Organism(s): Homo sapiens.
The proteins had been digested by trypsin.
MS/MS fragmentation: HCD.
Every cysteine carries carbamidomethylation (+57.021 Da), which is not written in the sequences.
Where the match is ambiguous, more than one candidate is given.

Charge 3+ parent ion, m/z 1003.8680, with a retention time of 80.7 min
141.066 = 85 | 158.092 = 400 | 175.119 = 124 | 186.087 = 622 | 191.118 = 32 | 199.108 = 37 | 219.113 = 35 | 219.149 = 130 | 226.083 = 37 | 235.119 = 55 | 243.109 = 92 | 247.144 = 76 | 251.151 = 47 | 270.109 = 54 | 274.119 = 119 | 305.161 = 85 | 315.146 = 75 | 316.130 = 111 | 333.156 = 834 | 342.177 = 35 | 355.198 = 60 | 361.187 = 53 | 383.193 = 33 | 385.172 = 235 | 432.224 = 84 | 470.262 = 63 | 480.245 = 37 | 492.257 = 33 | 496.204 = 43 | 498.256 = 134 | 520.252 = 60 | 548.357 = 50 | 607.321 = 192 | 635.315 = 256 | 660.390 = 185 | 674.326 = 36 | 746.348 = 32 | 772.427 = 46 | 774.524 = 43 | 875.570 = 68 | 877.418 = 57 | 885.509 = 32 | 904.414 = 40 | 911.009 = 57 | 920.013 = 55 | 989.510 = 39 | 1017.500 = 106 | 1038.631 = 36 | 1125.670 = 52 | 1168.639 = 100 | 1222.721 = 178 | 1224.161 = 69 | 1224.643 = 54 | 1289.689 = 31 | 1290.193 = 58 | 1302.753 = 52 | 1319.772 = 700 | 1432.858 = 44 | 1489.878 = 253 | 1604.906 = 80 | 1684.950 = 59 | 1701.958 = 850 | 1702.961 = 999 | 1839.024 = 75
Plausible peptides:
#1 NAFVNQPTADLHPN[Deamidated]GLPPSYTIILLFR - 0.99
PTMs: deamidation on N14
Molecular formula: C140H213N35O39
Monoisotopic mass: 3008.5760 Da
Source protein: Collagen alpha-1(XII) chain (COL12A1, Q99715)
Protein's organism: Homo sapiens
Precursor neutral mass: 3008.582 Da
Order not shown by the fragments: N1-A2, N5-Q6, P7-L11, L24-F26
Marked peaks: y15 M+1 = 1702.961, y15 = 1701.958, b3 = 333.156, y11 = 1319.772, b2 = 186.087, a2 = 158.092, internal PTADLH = 635.315, y13 = 1489.878, internal PTAD = 385.172, y11++ = 660.390, y10 = 1222.721, internal PTADL = 498.256, internal FV-CO = 219.149, y1 = 175.119, b3-NH3 = 316.130, y21++ = 1168.639, internal NQ = 243.109, a3 = 305.161, b4 = 432.224, y14 = 1604.906, internal FV = 247.144, b3-H2O = 315.146, y16 = 1839.024, y22-NH3++ = 1224.161, y7 = 875.570, y23++ M+1 = 1290.193, y16-H2O++ = 911.009, internal HP = 235.119, y16++ = 920.013, internal PN[Deamidated]G = 270.109, internal FVN = 361.187, y9 = 1125.670, y11-NH3 = 1302.753, y4 = 548.357, internal LH = 251.151, y12 = 1432.858, y6 = 774.524, internal PN[Deamidated]GLP = 480.245, internal PT = 199.108, y8 = 1038.631, b6 = 674.326, internal VNQ = 342.177, internal AF = 219.113, internal PN[Deamidated]GL = 383.193, internal AF-CO = 191.118, y23++ = 1289.689